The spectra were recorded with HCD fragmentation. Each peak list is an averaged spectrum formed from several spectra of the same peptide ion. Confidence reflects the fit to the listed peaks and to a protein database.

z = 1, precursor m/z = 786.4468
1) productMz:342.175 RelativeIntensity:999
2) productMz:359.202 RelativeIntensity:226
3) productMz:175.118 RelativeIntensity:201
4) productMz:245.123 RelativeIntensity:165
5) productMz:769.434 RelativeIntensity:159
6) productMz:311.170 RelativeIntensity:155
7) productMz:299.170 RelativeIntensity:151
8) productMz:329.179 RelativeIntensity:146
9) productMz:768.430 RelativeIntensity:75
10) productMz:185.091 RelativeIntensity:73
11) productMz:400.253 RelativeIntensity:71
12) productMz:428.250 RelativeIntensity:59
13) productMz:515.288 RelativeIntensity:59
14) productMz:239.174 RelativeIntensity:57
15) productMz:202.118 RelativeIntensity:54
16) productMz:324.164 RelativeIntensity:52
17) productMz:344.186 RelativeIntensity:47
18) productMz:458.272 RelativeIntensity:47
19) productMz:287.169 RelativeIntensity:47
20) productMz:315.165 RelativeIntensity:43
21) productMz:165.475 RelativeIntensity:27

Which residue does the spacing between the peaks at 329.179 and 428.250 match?
That is a gap of 99.071, so it matches valine (V) (residue mass 99.068).

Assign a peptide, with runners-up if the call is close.
LASGVPSR (prob. 99%)

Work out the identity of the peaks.
175.118 (y1) | 359.202 (y3) | 458.272 (y4) | 515.288 (y5) | 329.179 (b4) | 428.250 (b5) | 311.170 (b4-H2O) | 400.253 (a5) | 768.430 (parent-H2O) | 769.434 (parent-NH3) | 315.165 (ASGV internal)